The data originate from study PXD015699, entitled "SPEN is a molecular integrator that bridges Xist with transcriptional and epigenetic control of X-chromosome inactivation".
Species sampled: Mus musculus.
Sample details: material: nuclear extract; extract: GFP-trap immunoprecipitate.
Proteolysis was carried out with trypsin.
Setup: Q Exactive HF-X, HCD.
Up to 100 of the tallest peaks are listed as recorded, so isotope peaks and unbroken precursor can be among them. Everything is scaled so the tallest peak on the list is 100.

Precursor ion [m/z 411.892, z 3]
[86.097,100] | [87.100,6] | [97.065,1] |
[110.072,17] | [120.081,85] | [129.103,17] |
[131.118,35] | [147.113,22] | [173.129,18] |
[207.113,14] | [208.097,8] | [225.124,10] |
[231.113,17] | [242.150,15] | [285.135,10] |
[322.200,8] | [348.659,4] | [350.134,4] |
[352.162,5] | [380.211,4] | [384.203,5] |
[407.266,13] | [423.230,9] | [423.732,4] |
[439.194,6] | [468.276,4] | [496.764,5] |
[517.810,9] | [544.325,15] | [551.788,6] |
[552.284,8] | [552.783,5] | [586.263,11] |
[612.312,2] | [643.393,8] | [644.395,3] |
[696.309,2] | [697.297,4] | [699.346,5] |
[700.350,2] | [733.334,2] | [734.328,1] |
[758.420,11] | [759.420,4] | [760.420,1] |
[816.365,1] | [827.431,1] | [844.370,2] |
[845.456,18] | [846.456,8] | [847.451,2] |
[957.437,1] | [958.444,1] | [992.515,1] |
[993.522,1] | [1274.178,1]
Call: LQFSDVHFLK
Confidence: almost certain, 99%
Mods: none
Elemental formula: C59H88N14O15
Calculated mass: 1232.6554 Da
Share of listed intensity explained: 74%
Bonds covered: 7 of 9
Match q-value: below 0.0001
From protein: Protein Shroom2 (Shroom2, A2ALU4)
Position in protein: 419-428
Protein's organism: Mus musculus
Measured neutral mass: 1232.654 Da
Stretches of unproven order: L1-Q2, F8-L9
Marked peaks:
ion	m/z
imm L/I	86.10
imm F	120.08
y(1)	147.11
y(7)	845.46
imm H	110.07
y(1)-H2O	129.10
b(2)	242.15
y(4)	544.33
y(3)	407.27
y(6)	758.42
int HF	285.14
b(2)-NH3	225.12
y(7)^2+	423.23
y(5)^2+	322.20
y(9)-NH3^2+	552.28
y(5)	643.39
y(7) isotope	846.46
int SDVH	439.19
y(9)-H2O^2+	551.79
imm L/I isotope	87.10
y(9)-NH3^2+ isotope	552.78
y(8)^2+	496.76
int VHF	384.20
int DVH	352.16
y(7)^2+ isotope	423.73
y(6) isotope	759.42
int FSD	350.13
y(5) isotope	644.40
y(8)	992.52
y(6) 2nd isotope	760.42
y(8) isotope	993.52